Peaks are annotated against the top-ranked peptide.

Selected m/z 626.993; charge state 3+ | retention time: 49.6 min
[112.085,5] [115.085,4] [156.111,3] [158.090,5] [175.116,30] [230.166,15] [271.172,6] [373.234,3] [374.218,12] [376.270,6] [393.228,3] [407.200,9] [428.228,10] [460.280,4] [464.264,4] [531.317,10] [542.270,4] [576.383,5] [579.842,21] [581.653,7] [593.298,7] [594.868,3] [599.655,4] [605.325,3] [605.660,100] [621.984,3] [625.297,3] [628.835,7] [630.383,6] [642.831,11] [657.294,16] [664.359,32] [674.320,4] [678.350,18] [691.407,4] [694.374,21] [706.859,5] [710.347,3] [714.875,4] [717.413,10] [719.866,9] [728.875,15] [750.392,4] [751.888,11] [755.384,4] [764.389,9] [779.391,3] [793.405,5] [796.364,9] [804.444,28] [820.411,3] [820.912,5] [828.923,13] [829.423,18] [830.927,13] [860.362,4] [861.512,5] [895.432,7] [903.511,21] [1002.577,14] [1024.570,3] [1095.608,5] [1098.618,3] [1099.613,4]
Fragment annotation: 605.660 precursor-CH4SO(3+) | 175.116 y(1) | 804.444 y(8) | 694.374 y(13)(2+) | 903.511 y(9) | 579.842 y(11)(2+) | 657.294 b(4)-CH4SO | 230.166 tag ion | 1002.577 y(10) | 751.888 y(14)(2+) | 428.228 b(2)-CH4SO | 717.413 y(7) | 531.317 y(5) | 628.835 y(12)-NH3(2+) | 271.172 y(2)-NH3 | 630.383 y(6) | 158.090 y(1)-NH3 | 112.085 imm. R-NH3 | 542.270 b(3)-CH4SO | 860.362 b(5)-NH3 | 460.280 y(4) | 625.297 b(9)(2+) | 710.347 b(11)(2+)
Leading candidate: (tmt)-M(ox)DNDRVVSSVATALR
Match confidence: secure
Modified residues: a TMT 6/10/11-plex tag on the N-terminus and oxidation on M1 | Molecular formula: C74[13C]4H136N23[15N]O27S | Theoretical neutral mass: 1877.9832 Da | Matched intensity: 55% | Bonds covered: 11 of 14 | Protein match: Plakophilin-4 (Pkp4, Q68FH0) | Species: Mus musculus | Neutral mass: 1877.957 Da

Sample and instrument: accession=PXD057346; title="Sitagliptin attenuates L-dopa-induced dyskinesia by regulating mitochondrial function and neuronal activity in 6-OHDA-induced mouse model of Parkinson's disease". The sample material stems from Mus musculus. Sample conditions: run type: fraction series; material: striatum; mixed conditions: vehicle + L-dopa and sitagliptin + L-dopa; fraction: fraction 01. The proteins underwent trypsin digestion. For these measurements the instrument was Orbitrap Exploris 240 and fragmentation was done by HCD.